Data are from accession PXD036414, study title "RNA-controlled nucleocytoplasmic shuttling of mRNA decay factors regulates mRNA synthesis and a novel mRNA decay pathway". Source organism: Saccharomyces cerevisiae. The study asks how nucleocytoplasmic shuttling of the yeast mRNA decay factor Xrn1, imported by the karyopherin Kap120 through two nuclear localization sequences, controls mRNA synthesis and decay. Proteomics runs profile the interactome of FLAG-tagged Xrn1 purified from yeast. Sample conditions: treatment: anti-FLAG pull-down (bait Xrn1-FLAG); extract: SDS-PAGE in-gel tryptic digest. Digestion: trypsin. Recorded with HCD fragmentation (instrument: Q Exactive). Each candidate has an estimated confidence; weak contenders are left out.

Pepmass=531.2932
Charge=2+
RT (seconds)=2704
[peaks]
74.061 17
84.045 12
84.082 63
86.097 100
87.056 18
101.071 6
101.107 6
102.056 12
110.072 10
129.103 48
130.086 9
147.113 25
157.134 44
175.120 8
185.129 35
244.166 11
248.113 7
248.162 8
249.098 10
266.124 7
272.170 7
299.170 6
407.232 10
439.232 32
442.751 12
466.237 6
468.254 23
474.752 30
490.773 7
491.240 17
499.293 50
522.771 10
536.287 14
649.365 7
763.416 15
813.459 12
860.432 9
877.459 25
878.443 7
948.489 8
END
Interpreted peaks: 147.113 = y1 +K, 536.287 = y4 +M[Oxidation]NK, 649.365 = y5 +I, 763.416 = y6 +N, 877.459 = y7 +N, 439.232 = y7++, 948.489 = y8 +A, 474.752 = y8++, 185.129 = b2 +LA, 299.170 = b3 +N, 129.103 = y1-H2O, 130.086 = y1-NH3, 813.459 = y7-CH4SO, 860.432 = y7-NH3, 407.232 = y7-CH4SO++, 442.751 = y8-CH4SO++, 466.237 = y8-NH3++, 157.134 = a2, 499.293 = p-CH4SO++, 84.082 = Imm-K-NH3, 86.097 = Imm-L/I, 87.056 = Imm-N, 101.107 = Imm-K
Candidate: LANNIM[Oxidation]NKK (99%)
PTMs: oxidation on M6
Molecular formula: C44H80N14O14S
Monoisotopic mass: 1060.5699 Da
Precursor error: +1.8 ppm
Intensity explained: 77%
Bond coverage: 6 of 8
Protein: ATP-dependent RNA helicase MSS116, mitochondrial (MSS116, P15424)